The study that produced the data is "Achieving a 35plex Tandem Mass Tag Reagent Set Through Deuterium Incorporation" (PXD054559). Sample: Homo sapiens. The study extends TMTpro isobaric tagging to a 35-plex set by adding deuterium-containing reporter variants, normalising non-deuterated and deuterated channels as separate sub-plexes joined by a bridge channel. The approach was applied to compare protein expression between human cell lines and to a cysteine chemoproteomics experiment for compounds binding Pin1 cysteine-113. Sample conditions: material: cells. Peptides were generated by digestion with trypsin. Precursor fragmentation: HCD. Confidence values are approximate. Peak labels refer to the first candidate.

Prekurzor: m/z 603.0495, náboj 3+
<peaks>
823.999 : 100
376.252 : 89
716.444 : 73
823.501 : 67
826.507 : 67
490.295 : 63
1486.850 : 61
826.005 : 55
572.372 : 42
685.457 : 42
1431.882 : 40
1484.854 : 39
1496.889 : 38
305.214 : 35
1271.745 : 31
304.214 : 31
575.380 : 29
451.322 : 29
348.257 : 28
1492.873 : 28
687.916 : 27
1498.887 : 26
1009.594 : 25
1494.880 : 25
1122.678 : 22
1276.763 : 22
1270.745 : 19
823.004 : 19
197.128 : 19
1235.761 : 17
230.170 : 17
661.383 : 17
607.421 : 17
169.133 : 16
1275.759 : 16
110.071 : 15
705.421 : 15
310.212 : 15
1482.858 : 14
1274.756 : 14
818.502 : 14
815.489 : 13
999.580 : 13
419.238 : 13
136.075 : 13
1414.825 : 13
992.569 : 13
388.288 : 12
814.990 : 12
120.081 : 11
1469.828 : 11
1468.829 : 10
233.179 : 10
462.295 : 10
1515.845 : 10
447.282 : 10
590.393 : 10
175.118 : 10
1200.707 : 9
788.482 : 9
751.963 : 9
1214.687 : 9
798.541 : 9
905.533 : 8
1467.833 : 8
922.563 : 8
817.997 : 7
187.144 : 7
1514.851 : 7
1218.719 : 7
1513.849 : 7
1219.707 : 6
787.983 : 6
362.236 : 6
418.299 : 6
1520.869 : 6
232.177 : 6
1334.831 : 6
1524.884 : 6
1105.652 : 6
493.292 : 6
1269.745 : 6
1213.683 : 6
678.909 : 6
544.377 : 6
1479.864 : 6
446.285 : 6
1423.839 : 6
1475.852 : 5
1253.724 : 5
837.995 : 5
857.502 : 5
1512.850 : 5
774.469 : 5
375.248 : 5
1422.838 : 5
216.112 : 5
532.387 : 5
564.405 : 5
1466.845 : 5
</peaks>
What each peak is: y1 +K(+304.21) = 451.32, y2 +R = 607.42, y2 2+ = 304.21, y5 +SLD = 922.56, y6 +S = 1009.59, y7 +L = 1122.68, y8 +L = 1235.76, y9 +V = 1334.83, y10 +P = 1431.88, y10 2+ = 716.44, b1 +(+304.21)-A = 376.25, b3 +PV = 572.37, b4 +L = 685.46, b5 +L = 798.54, b9 = 1200.71, b10 2+ +R = 678.91, y2-NH3 = 590.39, y3-NH3 = 705.42, y4-NH3 = 818.50, y5-NH3 = 905.53, y6-NH3 = 992.57, y7-NH3 = 1105.65, a1 = 348.26, a3 = 544.38, PVL internal = 310.21, tag ion = 305.21
Possible peptides:
1. (+304.21)-APVLLSSLDRK(+304.21) (very strong)
Precursor error: +2.4 ppm
Matched intensity: 33%
Cleavages seen: 8 of 10
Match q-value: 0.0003
Taxon: Homo sapiens
Order not fixed by the main ion series: S7-D9